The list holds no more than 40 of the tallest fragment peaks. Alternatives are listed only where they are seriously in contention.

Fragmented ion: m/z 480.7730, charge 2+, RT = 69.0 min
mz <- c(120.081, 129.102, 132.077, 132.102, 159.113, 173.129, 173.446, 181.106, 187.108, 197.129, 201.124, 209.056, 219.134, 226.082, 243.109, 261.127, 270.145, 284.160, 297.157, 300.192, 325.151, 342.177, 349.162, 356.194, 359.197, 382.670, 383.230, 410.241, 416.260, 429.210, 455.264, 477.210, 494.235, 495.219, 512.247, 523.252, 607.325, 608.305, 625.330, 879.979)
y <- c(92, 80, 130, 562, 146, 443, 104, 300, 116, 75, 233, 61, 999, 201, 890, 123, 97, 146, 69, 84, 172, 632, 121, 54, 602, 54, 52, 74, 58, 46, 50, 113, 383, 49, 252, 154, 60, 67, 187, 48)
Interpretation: NQVSTIVSL
Estimated confidence: 99%
Other candidates: none in contention
Calculated monoisotopic mass: 959.5288 Da
Precursor mass error: +2.8 ppm
Matched intensity: 55%
Bond coverage: 5 of 8
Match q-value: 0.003
Species: Homo sapiens
Neutral mass: 959.531 Da
Annotated peaks:
y(1) 132.102
int VS-CO 159.113
int VS 187.108
y(2)-H2O 201.124
y(2) 219.134
b(2)-NH3 226.082
b(2) 243.109
y(3)-H2O 300.192
b(3)-NH3 325.151
b(3) 342.177
b(4) 429.210
b(5)-H2O 512.247
b(6)-H2O 625.330

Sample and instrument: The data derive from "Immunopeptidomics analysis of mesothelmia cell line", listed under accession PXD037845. Sampled organism(s): Homo sapiens. Peptides analyzed as is, no protease digest. For these measurements the instrument was Orbitrap Fusion.